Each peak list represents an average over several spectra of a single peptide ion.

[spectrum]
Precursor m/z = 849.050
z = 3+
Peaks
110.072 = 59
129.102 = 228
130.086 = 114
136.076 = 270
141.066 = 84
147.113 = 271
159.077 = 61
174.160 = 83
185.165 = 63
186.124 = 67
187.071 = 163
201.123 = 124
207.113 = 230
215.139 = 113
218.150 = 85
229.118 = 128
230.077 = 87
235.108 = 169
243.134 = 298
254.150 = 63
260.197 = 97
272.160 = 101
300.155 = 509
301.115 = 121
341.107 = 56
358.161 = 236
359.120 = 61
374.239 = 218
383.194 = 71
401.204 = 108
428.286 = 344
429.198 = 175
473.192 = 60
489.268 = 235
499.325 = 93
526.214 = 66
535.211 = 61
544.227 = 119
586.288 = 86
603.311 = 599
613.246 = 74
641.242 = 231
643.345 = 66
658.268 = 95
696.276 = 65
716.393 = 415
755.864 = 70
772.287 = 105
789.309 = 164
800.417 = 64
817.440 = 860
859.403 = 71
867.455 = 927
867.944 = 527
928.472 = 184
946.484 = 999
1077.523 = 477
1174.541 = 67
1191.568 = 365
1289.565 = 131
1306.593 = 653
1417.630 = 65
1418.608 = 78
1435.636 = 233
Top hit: YAGQDIVSNASCTTNC(+305.07)LAPLAK
Estimated probability: 0.90
Next best: -
Modifications: glutathionylation on C16
Molecular formula: C104H169N29O39S3
Intensity explained: 15%
Organism: Escherichia coli
Order not shown by the fragments: Y1-A2, G3-D5, I6-L17, P19-L20
Interpreted peaks: 147.113 -> y1 | 218.150 -> y2 | 428.286 -> y4 | 499.325 -> y5 | 235.108 -> b2 | 535.211 -> b5 | 129.102 -> y1-18 | 130.086 -> y1-17 | 201.123 -> y2-17 | 207.113 -> a2 | 136.076 -> imm(Y)

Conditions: Species of origin: Escherichia coli. Ions fragmented via HCD.